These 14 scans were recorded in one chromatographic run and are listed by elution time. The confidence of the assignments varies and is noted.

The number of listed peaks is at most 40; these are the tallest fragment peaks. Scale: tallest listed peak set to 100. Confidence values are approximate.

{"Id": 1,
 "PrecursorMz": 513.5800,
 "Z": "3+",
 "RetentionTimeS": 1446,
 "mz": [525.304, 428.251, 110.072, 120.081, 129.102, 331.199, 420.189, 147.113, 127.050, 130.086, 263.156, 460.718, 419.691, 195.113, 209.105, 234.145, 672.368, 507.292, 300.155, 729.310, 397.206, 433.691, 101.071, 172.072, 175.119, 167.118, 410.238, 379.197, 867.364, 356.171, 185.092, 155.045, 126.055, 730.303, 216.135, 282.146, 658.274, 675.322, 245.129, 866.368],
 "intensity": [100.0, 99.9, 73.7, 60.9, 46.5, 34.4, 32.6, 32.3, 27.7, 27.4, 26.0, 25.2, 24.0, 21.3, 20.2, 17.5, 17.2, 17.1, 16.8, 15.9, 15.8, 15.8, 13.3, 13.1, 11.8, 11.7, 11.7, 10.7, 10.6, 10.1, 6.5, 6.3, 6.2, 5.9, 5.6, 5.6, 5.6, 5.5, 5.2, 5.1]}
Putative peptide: GNQDKDAHFPPPSK at M+1
Confidence in the match: weak, 60%
Competing matches: GNQ[+0.9840]DKDAHFPPPSK (very weak, 25%)
Species: Homo sapiens
Peak labels for the first candidate: 147.113 is y1, 234.145 is y2, 331.199 is y3, 428.251 is y4, 525.304 is y5, 263.156 is y5 2+, 672.368 is y6, 172.072 is b2, 658.274 is b6, 729.310 is b7, 866.368 is b8, 433.691 is b8 2+, 129.102 is y1-H2O, 130.086 is y1-NH3, 216.135 is y2-H2O, 410.238 is y4-H2O, 507.292 is y5-H2O, 675.322 is y12-NH3 2+, 155.045 is b2-NH3, 167.118 is internal PP-CO, 185.092 is internal PS, 195.113 is internal PP, 209.105 is internal AH, 245.129 is internal FP, 282.146 is internal PPS, 356.171 is internal AHF, 379.197 is internal PPPS, 101.071 is immonium Q, 110.072 is immonium H, 120.081 is immonium F, 867.364 is b8 M+1

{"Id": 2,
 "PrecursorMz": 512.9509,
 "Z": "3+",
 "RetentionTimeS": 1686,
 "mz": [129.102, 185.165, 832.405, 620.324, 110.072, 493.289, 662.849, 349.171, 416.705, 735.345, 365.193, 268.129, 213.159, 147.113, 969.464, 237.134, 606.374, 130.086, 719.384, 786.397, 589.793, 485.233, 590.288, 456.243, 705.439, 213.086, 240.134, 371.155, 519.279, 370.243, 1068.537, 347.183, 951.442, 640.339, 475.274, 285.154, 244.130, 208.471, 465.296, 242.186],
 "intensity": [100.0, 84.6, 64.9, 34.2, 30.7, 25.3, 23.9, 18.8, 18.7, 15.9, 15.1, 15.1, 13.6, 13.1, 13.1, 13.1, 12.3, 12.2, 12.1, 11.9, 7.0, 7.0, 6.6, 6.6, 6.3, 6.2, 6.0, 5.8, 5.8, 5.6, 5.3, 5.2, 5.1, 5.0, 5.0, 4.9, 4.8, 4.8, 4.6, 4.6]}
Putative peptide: VLKQVHPDTGISS[+27.9949]K
Confidence in the match: moderate, 70%
Competing matches: VLKQVHPDTGIS[+27.9949]SK (very weak, 20%)
Peak labels for the first candidate: 147.113 is y1, 349.171 is y3, 519.279 is y5, 620.324 is y6, 735.345 is y7, 832.405 is y8, 416.705 is y8 2+, 969.464 is y9, 485.233 is y9 2+, 1068.537 is y10, 662.849 is y12 2+, 719.384 is y13 2+, 213.159 is b2, 705.439 is b6, 129.102 is y1-H2O, 130.086 is y1-NH3, 244.130 is y2-H2O, 951.442 is y9-H2O, 589.793 is y11-H2O 2+, 590.288 is y11-NH3 2+, 185.165 is a2, 213.086 is internal PD, 237.134 is internal VH, 242.186 is internal LK, 365.193 is internal QVH, 370.243 is internal LKQ, 371.155 is internal PDTG, 493.289 is internal KQVH, 110.072 is immonium H

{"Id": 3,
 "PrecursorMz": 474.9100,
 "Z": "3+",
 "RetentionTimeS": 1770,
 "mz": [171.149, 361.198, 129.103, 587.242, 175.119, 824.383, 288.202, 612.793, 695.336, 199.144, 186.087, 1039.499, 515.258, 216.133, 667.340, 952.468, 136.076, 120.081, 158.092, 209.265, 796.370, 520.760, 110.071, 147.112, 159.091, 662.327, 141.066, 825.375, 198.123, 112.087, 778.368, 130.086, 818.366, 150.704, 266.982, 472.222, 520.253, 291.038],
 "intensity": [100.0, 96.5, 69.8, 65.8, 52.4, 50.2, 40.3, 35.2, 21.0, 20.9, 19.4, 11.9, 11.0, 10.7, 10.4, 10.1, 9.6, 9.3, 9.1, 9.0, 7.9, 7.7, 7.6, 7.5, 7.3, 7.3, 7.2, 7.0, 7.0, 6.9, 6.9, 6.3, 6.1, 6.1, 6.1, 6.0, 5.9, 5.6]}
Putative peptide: VVANSKES[+27.9949]YELR
Confidence in the match: strong, 85%
Competing matches: none
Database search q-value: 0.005; Species: Homo sapiens
Peak labels: 175.119 is y1, 288.202 is y2, 695.336 is y5, 824.383 is y6, 952.468 is y7, 1039.499 is y8, 520.253 is y8 2+, 612.793 is y10 2+, 662.327 is y11 2+, 199.144 is b2, 158.092 is y1-NH3, 171.149 is a2, 186.087 is internal AN, 198.123 is internal SK-H2O, 216.133 is internal SK, 112.087 is immonium R-NH3, 136.076 is immonium Y

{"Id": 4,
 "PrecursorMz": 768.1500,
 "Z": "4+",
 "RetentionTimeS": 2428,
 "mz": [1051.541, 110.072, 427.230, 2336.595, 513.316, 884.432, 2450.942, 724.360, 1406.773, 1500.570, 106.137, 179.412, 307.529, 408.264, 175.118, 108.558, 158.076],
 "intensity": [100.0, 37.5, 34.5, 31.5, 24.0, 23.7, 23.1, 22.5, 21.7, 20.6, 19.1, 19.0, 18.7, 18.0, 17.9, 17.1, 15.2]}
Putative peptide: NKQLPTAAPDKTEVTGDHIPTPQDLPQR at M+2
Confidence in the match: very weak, 25%
Competing matches: N[+0.9840]KQLPTAAPDKTEVTGDHIPTPQDLPQR at M+1 (very weak, 25%); NKQ[+0.9840]LPTAAPDKTEVTGDHIPTPQDLPQR at M+1 (very weak, 5%)
Peak labels for the first candidate: 175.118 is y1, 513.316 is y4, 427.230 is y7 2+, 1051.541 is y9, 110.072 is immonium H

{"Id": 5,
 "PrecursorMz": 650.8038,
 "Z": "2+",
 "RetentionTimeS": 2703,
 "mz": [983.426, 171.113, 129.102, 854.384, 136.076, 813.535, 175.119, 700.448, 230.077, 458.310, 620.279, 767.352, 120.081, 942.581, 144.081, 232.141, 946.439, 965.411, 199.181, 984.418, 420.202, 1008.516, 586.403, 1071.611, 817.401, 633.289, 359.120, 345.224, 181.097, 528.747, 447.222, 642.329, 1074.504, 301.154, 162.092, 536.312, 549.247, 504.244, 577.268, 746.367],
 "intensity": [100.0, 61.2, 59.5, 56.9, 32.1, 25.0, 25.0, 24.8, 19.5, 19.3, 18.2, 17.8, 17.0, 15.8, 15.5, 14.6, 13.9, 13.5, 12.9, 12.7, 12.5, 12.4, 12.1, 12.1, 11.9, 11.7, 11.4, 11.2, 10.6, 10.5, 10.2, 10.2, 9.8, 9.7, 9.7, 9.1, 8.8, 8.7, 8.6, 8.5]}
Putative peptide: [+42.0106]-FKESFAEMNR
Confidence in the match: weak, 50%
Competing matches: FK[+42.0106]ESFAEMNR (weak, 40%)
Species: Homo sapiens
Peak labels for the first candidate: 175.119 is y1, 420.202 is y3, 549.247 is y4, 620.279 is y5, 767.352 is y6, 854.384 is y7, 983.426 is y8, 447.222 is b3, 965.411 is y8-H2O, 301.154 is b2-NH3, 162.092 is a1, 120.081 is immonium F

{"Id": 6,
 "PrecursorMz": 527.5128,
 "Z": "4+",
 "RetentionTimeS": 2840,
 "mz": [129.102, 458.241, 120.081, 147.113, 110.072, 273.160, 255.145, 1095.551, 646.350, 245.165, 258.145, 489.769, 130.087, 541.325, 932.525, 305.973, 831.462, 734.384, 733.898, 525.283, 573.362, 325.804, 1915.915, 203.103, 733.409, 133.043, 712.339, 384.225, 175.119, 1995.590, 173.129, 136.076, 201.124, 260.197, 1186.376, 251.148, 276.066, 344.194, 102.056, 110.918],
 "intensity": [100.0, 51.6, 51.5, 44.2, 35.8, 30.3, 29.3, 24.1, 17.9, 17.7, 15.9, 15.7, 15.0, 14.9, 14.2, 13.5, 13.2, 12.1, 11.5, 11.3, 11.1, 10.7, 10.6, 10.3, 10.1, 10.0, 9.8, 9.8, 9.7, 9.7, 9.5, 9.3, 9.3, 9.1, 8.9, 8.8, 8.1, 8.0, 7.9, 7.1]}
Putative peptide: [+26.0157]-VFANPEDC[+57.0215]VAFGKGENAKK
Confidence in the match: weak, 40%
Competing matches: none
Peak labels: 147.113 is y1, 646.350 is y6, 831.462 is y8, 489.769 is y9 2+, 525.283 is y10 2+, 273.160 is b2, 344.194 is b3, 458.241 is b4, 129.102 is y1-H2O, 130.087 is y1-NH3, 255.145 is b2-H2O, 245.165 is a2, 102.056 is immonium E, 120.081 is immonium F, 133.043 is immonium C(cam)

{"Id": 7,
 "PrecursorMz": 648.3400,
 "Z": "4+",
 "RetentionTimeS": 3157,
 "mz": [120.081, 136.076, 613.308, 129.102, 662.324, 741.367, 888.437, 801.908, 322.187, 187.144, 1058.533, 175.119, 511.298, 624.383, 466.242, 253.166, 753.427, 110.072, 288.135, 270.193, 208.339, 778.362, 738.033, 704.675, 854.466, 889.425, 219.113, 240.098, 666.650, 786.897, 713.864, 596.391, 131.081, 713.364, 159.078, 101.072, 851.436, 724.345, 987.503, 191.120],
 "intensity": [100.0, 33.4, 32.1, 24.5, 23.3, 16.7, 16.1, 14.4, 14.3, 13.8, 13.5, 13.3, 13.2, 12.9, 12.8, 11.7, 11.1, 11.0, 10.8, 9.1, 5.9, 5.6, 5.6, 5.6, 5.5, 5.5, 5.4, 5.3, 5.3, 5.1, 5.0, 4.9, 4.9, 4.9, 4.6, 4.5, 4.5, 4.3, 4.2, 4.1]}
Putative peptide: LRPGSIETYEQEKAVFQFYQR at M+1
Confidence in the match: very strong, 99%
Competing matches: none
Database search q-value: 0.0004; Species: Homo sapiens
Peak labels: 175.119 is y1, 466.242 is y3, 613.308 is y4, 741.367 is y5, 888.437 is y6, 987.503 is y7, 1058.533 is y8, 786.897 is y12 2+, 270.193 is b2, 511.298 is b5, 624.383 is b6, 753.427 is b7, 854.466 is b8, 801.908 is b14 2+, 851.436 is b15 2+, 724.345 is y5-NH3, 713.364 is y11-H2O 2+, 713.864 is y11-NH3 2+, 253.166 is b2-NH3, 596.391 is a6, 101.072 is immonium Q, 120.081 is immonium F, 136.076 is immonium Y

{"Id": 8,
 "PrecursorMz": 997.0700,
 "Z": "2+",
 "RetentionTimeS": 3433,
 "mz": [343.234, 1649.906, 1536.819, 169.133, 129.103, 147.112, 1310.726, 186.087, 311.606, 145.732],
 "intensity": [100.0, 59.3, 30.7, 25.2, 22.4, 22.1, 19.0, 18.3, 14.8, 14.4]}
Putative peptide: unassigned

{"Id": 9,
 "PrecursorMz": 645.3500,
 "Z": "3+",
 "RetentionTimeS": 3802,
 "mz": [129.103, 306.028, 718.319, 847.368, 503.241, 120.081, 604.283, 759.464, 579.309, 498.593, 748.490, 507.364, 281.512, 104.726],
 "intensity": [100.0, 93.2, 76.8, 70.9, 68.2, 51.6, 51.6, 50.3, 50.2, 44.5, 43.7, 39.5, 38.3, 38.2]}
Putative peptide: SLKLLGFLDVENTPC[+57.0215]AR at M+1
Confidence in the match: strong, 90%
Competing matches: none
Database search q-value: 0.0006; Species: Homo sapiens
Peak labels: 503.241 is y4, 604.283 is y5, 718.319 is y6, 847.368 is y7, 759.464 is b7, 120.081 is immonium F

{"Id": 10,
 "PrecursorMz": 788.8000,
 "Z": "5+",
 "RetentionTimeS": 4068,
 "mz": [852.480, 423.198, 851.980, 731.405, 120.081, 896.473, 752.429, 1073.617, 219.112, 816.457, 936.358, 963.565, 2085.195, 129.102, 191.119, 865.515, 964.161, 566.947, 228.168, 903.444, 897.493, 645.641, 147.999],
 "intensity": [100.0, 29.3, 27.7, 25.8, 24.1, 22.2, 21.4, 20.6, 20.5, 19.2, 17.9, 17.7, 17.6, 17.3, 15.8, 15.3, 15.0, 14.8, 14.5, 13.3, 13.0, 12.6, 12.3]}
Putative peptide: GHVEPGEDDLETALRETQEEAGIEAGQLTIIEGFKR at M+2
Confidence in the match: weak, 60%
Competing matches: none
Peak labels: 963.565 is y8, 731.405 is y13 2+, 816.457 is y15 2+, 851.980 is y16 2+, 423.198 is b4, 936.358 is b9, 120.081 is immonium F, 852.480 is y16 2+ M+1

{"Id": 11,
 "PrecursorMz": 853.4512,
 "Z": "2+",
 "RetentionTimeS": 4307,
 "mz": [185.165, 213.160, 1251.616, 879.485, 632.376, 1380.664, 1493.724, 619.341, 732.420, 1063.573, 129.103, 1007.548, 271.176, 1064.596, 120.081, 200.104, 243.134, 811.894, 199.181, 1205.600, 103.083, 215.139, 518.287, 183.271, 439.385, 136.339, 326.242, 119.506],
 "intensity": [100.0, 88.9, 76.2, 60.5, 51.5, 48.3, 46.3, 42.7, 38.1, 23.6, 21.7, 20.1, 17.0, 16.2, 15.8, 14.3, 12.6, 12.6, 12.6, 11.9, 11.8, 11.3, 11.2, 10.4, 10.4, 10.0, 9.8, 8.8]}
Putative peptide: VLLES[+27.9949]EQFLTELTR
Confidence in the match: strong, 90%
Competing matches: none
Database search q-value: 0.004; Species: Homo sapiens
Peak labels: 518.287 is y4, 619.341 is y5, 732.420 is y6, 879.485 is y7, 1007.548 is y8, 1251.616 is y10, 1380.664 is y11, 1493.724 is y12, 213.160 is b2, 326.242 is b3, 185.165 is a2, 215.139 is internal LT, 243.134 is internal LE, 120.081 is immonium F

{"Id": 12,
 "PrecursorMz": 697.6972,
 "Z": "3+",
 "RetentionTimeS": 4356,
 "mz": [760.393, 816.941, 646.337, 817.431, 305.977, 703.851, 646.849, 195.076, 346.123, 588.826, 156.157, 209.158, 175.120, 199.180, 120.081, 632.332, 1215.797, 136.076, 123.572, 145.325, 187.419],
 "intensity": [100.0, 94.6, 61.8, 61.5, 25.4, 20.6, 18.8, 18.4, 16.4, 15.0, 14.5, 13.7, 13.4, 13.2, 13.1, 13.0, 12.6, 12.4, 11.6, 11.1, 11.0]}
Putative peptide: ETDLLLDDS[+27.9949]LVSIFGNRR
Confidence in the match: very weak, 20%
Competing matches: ETDLLLDDSLVS[+27.9949]IFGNRR (very weak, 20%)
Peak labels for the first candidate: 175.120 is y1, 588.826 is y10 2+, 646.337 is y11 2+, 703.851 is y12 2+, 760.393 is y13 2+, 816.941 is y14 2+, 346.123 is b3, 632.332 is y5-NH3, 120.081 is immonium F

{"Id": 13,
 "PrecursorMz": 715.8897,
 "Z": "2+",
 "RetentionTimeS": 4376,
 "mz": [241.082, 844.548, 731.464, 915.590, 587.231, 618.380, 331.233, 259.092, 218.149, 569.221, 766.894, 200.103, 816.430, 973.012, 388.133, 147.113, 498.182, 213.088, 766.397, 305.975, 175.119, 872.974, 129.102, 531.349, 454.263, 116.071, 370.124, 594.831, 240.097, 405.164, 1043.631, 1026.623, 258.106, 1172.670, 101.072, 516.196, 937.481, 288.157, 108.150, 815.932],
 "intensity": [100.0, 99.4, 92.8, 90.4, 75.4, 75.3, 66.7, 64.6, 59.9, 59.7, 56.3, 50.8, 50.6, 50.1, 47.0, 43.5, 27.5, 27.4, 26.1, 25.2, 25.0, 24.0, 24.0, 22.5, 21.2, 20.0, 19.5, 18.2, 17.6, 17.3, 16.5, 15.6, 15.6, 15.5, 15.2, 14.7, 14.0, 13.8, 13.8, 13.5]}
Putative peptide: [+42.0106]-TDEQALLSSILAK
Confidence in the match: moderate, 80%
Competing matches: none
Peak labels: 147.113 is y1, 218.149 is y2, 331.233 is y3, 531.349 is y5, 618.380 is y6, 731.464 is y7, 844.548 is y8, 915.590 is y9, 1043.631 is y10, 1172.670 is y11, 259.092 is b2, 388.133 is b3, 516.196 is b4, 587.231 is b5, 129.102 is y1-H2O, 1026.623 is y10-NH3, 241.082 is b2-H2O, 370.124 is b3-H2O, 498.182 is b4-H2O, 569.221 is b5-H2O, 116.071 is a1, 200.103 is internal QA, 240.097 is internal EQ-H2O, 258.106 is internal EQ, 288.157 is internal LSS, 101.072 is immonium Q

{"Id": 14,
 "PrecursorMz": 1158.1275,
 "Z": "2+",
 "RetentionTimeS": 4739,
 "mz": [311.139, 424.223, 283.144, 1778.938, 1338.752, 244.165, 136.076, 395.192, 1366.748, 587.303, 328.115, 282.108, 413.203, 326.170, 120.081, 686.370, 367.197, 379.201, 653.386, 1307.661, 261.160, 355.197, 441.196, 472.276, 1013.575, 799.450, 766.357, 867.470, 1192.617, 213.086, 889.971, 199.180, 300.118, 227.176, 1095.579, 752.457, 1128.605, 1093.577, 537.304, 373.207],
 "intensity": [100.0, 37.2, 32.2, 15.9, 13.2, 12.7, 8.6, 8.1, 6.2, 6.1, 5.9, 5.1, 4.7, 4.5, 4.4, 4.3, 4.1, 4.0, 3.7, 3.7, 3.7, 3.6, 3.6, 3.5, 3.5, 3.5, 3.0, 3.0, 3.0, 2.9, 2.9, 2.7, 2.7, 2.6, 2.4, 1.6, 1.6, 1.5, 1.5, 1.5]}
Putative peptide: YFILPDS[+27.9949]LPLDTLLVDVEPK
Confidence in the match: strong, 85%
Competing matches: none
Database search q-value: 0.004; Species: Homo sapiens
Peak labels: 244.165 is y2, 373.207 is y3, 472.276 is y4, 587.303 is y5, 686.370 is y6, 799.450 is y7, 1013.575 is y9, 1128.605 is y10, 1338.752 is y12, 1778.938 is y16, 889.971 is y16 2+, 311.139 is b2, 424.223 is b3, 537.304 is b4, 355.197 is y3-H2O, 283.144 is a2, 199.180 is internal IL-CO, 213.086 is internal PD, 227.176 is internal IL, 261.160 is internal FI, 326.170 is internal LPD, 328.115 is internal PDS[+27.9949], 441.196 is internal LPDS[+27.9949], 653.386 is internal PLDTLL, 120.081 is immonium F, 136.076 is immonium Y

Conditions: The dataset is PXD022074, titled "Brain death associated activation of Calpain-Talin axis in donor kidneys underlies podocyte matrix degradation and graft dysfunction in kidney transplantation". Material from Homo sapiens was analysed. Digestion: trypsin. The spectra were recorded on Q Exactive HF.